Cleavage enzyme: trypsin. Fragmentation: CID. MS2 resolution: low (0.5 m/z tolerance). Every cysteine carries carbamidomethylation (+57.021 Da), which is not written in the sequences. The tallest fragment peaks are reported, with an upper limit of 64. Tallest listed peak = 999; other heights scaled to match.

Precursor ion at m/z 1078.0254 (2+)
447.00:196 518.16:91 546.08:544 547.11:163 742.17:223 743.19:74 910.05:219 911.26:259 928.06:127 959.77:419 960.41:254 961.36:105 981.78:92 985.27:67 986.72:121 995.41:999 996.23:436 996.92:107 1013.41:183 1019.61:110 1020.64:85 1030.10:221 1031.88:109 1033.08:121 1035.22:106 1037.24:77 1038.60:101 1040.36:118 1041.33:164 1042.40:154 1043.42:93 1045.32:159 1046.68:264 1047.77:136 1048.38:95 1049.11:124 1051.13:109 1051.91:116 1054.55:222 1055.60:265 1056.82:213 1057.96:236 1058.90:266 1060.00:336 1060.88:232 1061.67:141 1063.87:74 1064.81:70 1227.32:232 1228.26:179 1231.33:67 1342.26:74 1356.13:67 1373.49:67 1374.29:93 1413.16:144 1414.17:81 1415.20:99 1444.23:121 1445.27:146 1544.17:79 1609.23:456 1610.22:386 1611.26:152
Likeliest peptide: FLWVPVTGLDVDSDAGM(ox)VAF [low, 40%]; or something else [low, 60%]
Neutral mass: 2154.036 Da
Labelled peaks: 995.41 b9-18, 546.08 b4, 996.23 b9-18+i, 1227.32 b11, 742.17 b6, 447.00 b3, 1013.41 b9, 1228.26 b11+i, 547.11 b4+i, 928.06 y9, 518.16 a4, 1342.26 b12, 743.19 b6+i, 985.27 a9